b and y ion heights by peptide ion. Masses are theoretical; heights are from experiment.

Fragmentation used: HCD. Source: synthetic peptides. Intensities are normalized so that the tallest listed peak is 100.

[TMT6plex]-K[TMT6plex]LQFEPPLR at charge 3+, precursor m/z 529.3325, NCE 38
```
[175.119, 60] y_1
[241.658, 1] y_4^2
[288.203, 3] y_2
[294.218, 15] b_1^2
[350.760, 16] b_2^2
[385.256, 5] y_3
[414.789, 51] b_3^2
[482.309, 96] y_4
[488.323, 31] b_4^2
[552.845, 100] b_5^2
[587.428, 6] b_1
[601.371, 43] b_6^2
[611.351, 4] y_5
[649.897, 4] b_7^2
[700.512, 2] b_2
[706.439, 12] b_8^2
[758.420, 10] y_6
[828.571, 3] b_3
[886.478, 6] y_7
[975.639, 1] b_4
[999.562, 8] y_8
[1104.682, 4] b_5
```

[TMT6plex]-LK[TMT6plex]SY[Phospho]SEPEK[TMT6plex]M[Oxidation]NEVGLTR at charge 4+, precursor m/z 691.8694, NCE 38
```
[175.119, 100] y_1
[276.167, 10] y_2
[343.254, 31] b_1
[350.760, 70] b_2^2
[389.251, 5] y_3
[394.276, 23] b_3^2
[446.272, 23] y_4
[506.943, 3] y_11^3
[515.791, 18] b_4^2
[545.341, 41] y_5
[559.307, 19] b_5^2
[610.672, 29] b_9^3
[623.828, 95] b_6^2
[646.863, 20] y_9^2
[659.684, 6] b_10^3
[674.383, 9] y_6
[697.698, 5] b_11^3
[736.876, 18] b_8^2
[740.712, 9] b_12^3
[759.911, 21] y_11^2
[773.735, 4] b_13^3
[788.426, 14] y_7
[792.742, 11] b_14^3
[824.432, 21] y_12^2
[830.437, 4] b_15^3
[864.120, 10] b_16^3
[867.948, 3] y_13^2
[935.461, 3] y_8
[1032.979, 3] y_15^2
[1246.648, 6] b_6
```

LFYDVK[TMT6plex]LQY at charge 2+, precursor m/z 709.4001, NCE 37
```
[182.081, 14] y_1
[261.160, 86] b_2
[310.140, 7] y_2
[424.223, 4] b_3
[539.250, 15] b_4
[780.482, 100] y_4
[879.550, 64] y_5
[994.577, 85] y_6
[995.576, 77] b_6
[1108.660, 7] b_7
[1157.640, 85] y_7
[1304.709, 8] y_8
```

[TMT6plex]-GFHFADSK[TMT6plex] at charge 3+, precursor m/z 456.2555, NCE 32
```
[286.163, 81] b_3^2
[359.697, 34] b_4^2
[376.276, 100] y_1
[395.216, 12] b_5^2
[434.260, 66] b_2
[452.729, 12] b_6^2
[463.308, 61] y_2
[571.319, 100] b_3
[578.335, 73] y_3
[649.372, 79] y_4
[796.440, 18] y_5
```

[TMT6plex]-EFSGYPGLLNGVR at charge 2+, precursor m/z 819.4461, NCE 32
```
[175.119, 37] y_1
[274.187, 2] y_2
[331.209, 34] y_3
[359.213, 76] b_1
[445.252, 7] y_4
[506.281, 33] b_2
[523.293, 1] y_10^2
[558.336, 8] y_5
[593.313, 27] b_3
[650.335, 32] b_4
[671.420, 5] y_6
[728.441, 5] y_7
[813.398, 100] b_5
[825.494, 79] y_8
[910.451, 2] b_6
[967.472, 27] b_7
[988.557, 11] y_9
[1045.579, 29] y_10
[1080.556, 27] b_8
[1132.611, 38] y_11
[1193.640, 13] b_9
[1279.679, 57] y_12
[1307.683, 8] b_10
[1364.705, 7] b_11
[1463.773, 15] b_12
```